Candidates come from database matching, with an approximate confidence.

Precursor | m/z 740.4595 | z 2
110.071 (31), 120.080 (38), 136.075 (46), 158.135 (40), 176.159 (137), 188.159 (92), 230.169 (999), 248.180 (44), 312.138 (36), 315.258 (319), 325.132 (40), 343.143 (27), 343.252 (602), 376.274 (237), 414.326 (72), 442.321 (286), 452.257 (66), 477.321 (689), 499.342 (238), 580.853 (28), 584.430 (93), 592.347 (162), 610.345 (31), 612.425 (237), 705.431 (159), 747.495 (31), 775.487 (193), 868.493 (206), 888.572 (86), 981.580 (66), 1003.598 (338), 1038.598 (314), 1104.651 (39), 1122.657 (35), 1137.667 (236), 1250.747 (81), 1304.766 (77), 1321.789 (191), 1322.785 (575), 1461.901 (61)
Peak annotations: 376.274 -> y1 +K[TMT6plex]; 477.321 -> y2 +T; 592.347 -> y3 +D; 705.431 -> y4 +L; 868.493 -> y5 +Y; 981.580 -> y6 +L; 1038.598 -> y7 +G; 1137.667 -> y8 +V; 343.252 -> b1 +[TMT6plex]-L; 442.321 -> b2 +V; 499.342 -> b3 +G; 612.425 -> b4 +L; 775.487 -> b5 +Y; 888.572 -> b6 +L; 1003.598 -> b7 +D; 1104.651 -> b8 +T; 315.258 -> a1; 414.326 -> a2; 584.430 -> a4; 747.495 -> a5; 136.075 -> Imm-Y; 230.169 -> cleaved tag
First choice: [TMT6plex]-LVGLYLDTK[TMT6plex], confident, 99%
Mods: a TMT 6/10/11-plex tag on the N-terminus and a TMT 6/10/11-plex tag on K9
Chemical formula: C64[13C]8H120N12[15N]2O18
Calculated mass: 1478.9114 Da
Precursor error: -4.7 ppm
Explained intensity: 78%
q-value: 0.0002
Measured neutral mass: 1478.904 Da
Residues the ladder does not order: none

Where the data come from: The specimen is from Nematostella vectensis. Digestion of the proteins employed trypsin. The instrument in this experiment was Q Exactive.